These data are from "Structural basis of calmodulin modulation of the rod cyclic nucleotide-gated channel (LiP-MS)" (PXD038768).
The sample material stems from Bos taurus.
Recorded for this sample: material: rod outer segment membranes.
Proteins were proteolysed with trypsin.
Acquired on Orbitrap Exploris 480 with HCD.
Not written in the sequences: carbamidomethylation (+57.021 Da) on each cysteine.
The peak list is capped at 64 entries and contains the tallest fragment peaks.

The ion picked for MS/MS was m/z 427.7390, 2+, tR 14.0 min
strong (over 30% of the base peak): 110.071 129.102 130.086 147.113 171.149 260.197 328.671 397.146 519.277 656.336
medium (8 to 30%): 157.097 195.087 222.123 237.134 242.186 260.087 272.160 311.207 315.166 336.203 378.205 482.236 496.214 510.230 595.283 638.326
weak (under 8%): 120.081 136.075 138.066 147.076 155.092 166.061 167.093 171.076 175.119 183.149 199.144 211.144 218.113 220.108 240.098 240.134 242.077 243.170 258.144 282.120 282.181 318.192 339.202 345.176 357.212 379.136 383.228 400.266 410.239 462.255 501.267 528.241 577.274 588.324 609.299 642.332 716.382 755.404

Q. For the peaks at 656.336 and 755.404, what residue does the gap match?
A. The residue mass of valine (V) is 99.068, which matches the gap of 99.068.

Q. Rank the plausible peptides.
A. VVHGSDLK, confident

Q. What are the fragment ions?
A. 147.113: y1, 260.197: y2, 462.255: y4, 519.277: y5, 656.336: y6, 328.671: y6 2+, 755.404: y7, 378.205: y7 2+, 199.144: b2, 336.203: b3, 595.283: b6, 129.102: y1-H2O, 130.086: y1-NH3, 242.186: y2-H2O, 243.170: y2-NH3, 357.212: y3-H2O, 501.267: y5-H2O, 638.326: y6-H2O, 318.192: b3-H2O, 577.274: b6-H2O, 171.149: a2, 167.093: internal-HG-CO, 195.087: internal-HG, 237.134: internal-VH, 242.077: internal-GSD-H2O, 260.087: internal-GSD, 282.120: internal-HGS, 397.146: internal-HGSD, 110.071: imm(H)